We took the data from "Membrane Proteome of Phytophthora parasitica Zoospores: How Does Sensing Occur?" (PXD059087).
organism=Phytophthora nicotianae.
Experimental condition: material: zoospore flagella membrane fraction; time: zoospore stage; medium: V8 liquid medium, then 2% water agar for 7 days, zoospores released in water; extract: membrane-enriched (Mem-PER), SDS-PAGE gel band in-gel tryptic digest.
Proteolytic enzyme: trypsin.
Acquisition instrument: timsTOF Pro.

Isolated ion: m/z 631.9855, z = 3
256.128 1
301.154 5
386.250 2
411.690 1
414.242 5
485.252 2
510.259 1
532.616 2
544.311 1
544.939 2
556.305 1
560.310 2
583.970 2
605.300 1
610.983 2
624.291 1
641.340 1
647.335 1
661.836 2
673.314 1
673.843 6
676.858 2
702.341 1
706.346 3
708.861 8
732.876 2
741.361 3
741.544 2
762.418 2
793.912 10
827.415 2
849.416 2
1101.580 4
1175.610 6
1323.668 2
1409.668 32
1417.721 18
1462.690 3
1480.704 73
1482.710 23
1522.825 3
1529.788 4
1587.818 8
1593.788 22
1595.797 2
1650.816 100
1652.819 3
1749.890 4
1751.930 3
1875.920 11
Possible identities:
1. SGVGIASM(ox)GVM(ox)RPELAMR: 50%
2. SGVGIASM(ox)GVMRPELAM(ox)R: 35%
The fragments leave the site open.
Observed mass: 1892.935 Da
Ion assignments (first sequence):
b4: 301.154
b5: 414.242
y8²⁺: 510.259
y16³⁺: 583.970
y10: 1175.610
y12: 1409.668
y13-H2O: 1462.690
y13: 1480.704
y14-CH4SO: 1529.788
y14: 1593.788
y15: 1650.816
y16: 1749.890